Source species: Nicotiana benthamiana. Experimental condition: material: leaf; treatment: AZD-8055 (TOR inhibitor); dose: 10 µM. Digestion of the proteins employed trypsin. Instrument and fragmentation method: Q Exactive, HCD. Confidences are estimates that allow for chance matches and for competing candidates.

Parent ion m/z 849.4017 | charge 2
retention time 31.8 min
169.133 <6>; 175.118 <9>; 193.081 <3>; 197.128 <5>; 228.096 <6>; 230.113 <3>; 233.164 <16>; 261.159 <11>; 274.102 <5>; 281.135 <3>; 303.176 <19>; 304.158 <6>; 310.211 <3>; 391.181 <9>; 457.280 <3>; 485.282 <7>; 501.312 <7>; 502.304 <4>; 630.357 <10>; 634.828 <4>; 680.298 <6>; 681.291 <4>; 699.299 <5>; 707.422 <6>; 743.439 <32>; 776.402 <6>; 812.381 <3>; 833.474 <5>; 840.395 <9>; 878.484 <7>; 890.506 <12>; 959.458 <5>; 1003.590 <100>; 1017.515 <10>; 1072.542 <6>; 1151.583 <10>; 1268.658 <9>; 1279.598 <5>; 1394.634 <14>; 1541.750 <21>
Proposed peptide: RPPGYAFIDFDDQR picked at isotope +1
Confidence: tentative
Runners-up: RPPGYAFIDFDDQ[Deamidated]R (speculative)
A deamidated peptide is hard to tell from a heavier isotope of the unmodified one.
Observed mass: 1696.789 Da (M+1 peak)
Peak assignments, assuming the first: 175.118: y1; 303.176: y2; 680.298: y5; 840.395: parent-NH3^2; 1017.515: b9; 1279.598: b11; 1394.634: b12